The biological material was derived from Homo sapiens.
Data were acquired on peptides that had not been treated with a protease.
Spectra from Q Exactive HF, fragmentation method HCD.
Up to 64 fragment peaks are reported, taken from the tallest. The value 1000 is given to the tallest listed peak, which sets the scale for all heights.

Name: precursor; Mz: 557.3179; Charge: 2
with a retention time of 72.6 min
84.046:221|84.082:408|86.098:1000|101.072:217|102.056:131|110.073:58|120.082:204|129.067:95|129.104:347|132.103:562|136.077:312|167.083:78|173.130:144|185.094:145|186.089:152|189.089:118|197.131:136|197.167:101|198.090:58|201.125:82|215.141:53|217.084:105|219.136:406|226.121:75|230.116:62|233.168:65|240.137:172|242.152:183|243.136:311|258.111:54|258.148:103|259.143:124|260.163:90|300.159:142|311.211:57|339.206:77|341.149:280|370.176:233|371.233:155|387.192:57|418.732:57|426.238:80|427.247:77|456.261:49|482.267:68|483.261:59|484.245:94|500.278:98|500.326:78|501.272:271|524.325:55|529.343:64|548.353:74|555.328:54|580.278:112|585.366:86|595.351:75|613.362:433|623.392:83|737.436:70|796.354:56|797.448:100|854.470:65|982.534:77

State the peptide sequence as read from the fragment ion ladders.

The precursor, m/z 557.3179 with charge state 2+, has neutral mass 1112.621 Da.

y series | from C-terminus | start H2O + H+ (19.018):
y1 132.103: +113.085 = L/I
y2 260.163: +128.060 = Q
y ion 501.272: +241.109 = an open gap
Difference between MH+ and the last y ion: 612.36 = an open gap

b series, reading in from the N-terminus, initial value a proton (1.007):
b2 258.148: +257.141 = a gap (could be E + K, or R + T, in either order)
b3 371.233: +113.085 = L/I
b4 500.278: +129.045 = E
b5 613.362: +113.084 = L/I
b7 797.448: +184.086 = a gap (could be P + S, in either order)
b8 854.470: +57.022 = G
b9 982.534: +128.064 = Q
End of the b ladder to MH+ - H2O: 113.08 = L/I

Sequence with mass gaps: <gap 257.141>LEL<gap 184.086>GQL. Leu and Ile weigh the same, so both are written L.

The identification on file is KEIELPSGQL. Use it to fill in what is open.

KE weighs 257.138, for the gap of 257.141.
PS weighs 184.085, for the gap of 184.086.
Peptide mass: 1112.608 Da (calculated).

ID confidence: near certain
Explained peaks:
84.046  Imm-E-H2O
84.082  Imm-K-NH3
86.098  Imm-L/I
101.072  Imm-Q
102.056  Imm-E
132.103  y1
167.083  internal PS-H2O
185.094  internal PS
186.089  internal GQ
240.137  b2-H2O
242.152  y2-H2O
243.136  y2-NH3
258.148  b2
260.163  y2
300.159  y3-NH3
370.176  internal PSGQ
371.233  b3
387.192  y4-NH3
418.732  b8-H2O^2
482.267  b4-H2O
484.245  y5-NH3
500.278  b4
501.272  y5
585.366  a5
595.351  b5-H2O
613.362  b5
797.448  b7
854.470  b8
982.534  b9